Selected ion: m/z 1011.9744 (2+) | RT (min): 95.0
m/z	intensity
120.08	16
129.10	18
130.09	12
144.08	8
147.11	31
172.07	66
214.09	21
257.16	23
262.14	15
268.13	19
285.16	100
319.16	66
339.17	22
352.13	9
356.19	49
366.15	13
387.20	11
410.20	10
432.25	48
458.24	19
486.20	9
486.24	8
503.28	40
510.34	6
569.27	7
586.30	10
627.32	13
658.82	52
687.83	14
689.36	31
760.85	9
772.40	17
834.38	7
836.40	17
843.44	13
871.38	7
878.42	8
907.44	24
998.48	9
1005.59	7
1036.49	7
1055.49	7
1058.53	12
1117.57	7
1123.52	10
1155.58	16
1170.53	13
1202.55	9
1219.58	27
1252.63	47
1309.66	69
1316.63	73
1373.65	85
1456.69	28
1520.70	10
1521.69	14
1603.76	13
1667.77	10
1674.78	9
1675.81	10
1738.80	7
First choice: NGIAFM[Oxidation]GPPSQAM[Oxidation]WALGDK
How sure: 99%
Elemental formula: C89H135N23O27S2
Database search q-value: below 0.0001
From protein: Acetyl-CoA carboxylase 1 (ACACA, Q13085)
Position in protein: 225-243
Observed mass: 2021.934 Da
Peaks accounted for:
mz,ion
147.11,y1
262.14,y2
319.16,y3
432.25,y4
503.28,y5
689.36,y6
836.40,y7
907.44,y8
1219.58,y11
1316.63,y12
658.82,y12++
1373.65,y13
760.85,y14++
1667.77,y15
834.38,y15++
1738.80,y16
172.07,b2
285.16,b3
356.19,b4
129.10,y1-H2O
130.09,y1-NH3
772.40,y7-CH4SO
843.44,y8-CH4SO
1058.53,y10-CH4SO
1155.58,y11-CH4SO
1202.55,y11-NH3
1252.63,y12-CH4SO
1309.66,y13-CH4SO
1456.69,y14-CH4SO
1603.76,y15-CH4SO
268.13,b3-NH3
339.17,b4-NH3
486.24,b5-NH3
586.30,b6-CH4SO
1170.53,b12-NH3
144.08,a2
257.16,a3
352.13,int. FM[Oxidation]G
366.15,int. AFM[Oxidation]
410.20,int. PPSQ
120.08,imm. F

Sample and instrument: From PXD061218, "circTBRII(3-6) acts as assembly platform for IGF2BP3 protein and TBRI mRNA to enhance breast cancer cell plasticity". Sample source (organism): Homo sapiens. Sample details: strain: MDA-MB-231; material: cell lysate; extract: RNA pull-down with biotinylated antisense probe, on-bead tryptic digest. The proteins were cleaved with trypsin. Tandem mass spectra were obtained on Orbitrap Exploris 480 by means of HCD fragmentation.